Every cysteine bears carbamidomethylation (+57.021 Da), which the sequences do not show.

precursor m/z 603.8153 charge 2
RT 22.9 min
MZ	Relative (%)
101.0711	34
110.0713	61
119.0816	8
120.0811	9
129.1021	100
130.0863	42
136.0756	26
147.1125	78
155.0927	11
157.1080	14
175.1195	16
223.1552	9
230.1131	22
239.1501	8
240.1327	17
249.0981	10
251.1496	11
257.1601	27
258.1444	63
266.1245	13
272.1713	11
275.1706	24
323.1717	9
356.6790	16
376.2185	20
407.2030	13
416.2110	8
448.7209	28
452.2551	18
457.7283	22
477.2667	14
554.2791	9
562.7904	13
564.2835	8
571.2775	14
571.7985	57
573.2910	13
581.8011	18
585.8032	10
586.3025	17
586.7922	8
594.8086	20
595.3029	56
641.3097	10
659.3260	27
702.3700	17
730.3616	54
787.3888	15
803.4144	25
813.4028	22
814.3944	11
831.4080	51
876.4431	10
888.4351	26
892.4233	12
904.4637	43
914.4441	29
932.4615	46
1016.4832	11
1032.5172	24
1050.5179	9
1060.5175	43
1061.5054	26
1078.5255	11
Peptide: RWGASTATTQK
Estimated confidence: very high
Other contenders: nothing close
Calculated monoisotopic mass: 1205.6153 Da
Precursor mass error: +0.6 ppm
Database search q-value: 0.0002
Protein: Apoptotic chromatin condensation inducer in the nucleus (ACIN1, Q9UKV3)
Species: Homo sapiens
Measured neutral mass: 1205.616 Da
Fragment matches:
101.0711,Imm-Q
129.1021,y1-H2O
130.0863,y1-NH3
147.1125,y1
230.1131,int. TQ
257.1601,y2-H2O
258.1444,y2-NH3
275.1706,y2
356.6790,b7-H2O²⁺
376.2185,y3
407.2030,b8-H2O²⁺
416.2110,b8²⁺
457.7283,b9-H2O²⁺
477.2667,y4
594.8086,precursor-H2O²⁺
595.3029,precursor-NH3²⁺
641.3097,b6-H2O
659.3260,b6
702.3700,a7
730.3616,b7
803.4144,a8
813.4028,b8-H2O
831.4080,b8
904.4637,a9
914.4441,b9-H2O
932.4615,b9
1032.5172,y10-H2O
1050.5179,y10
1060.5175,b10

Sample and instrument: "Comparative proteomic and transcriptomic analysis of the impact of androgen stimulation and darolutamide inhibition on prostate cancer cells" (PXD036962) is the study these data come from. The sample was prepared from Homo sapiens. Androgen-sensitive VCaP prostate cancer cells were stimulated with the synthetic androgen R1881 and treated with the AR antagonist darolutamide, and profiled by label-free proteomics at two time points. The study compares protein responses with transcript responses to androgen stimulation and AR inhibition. Recorded for this sample: strain: VCaP; material: prostate cancer cell line. Protease for the digest: trypsin. Fragment spectra were generated by HCD and measured on Q Exactive Plus.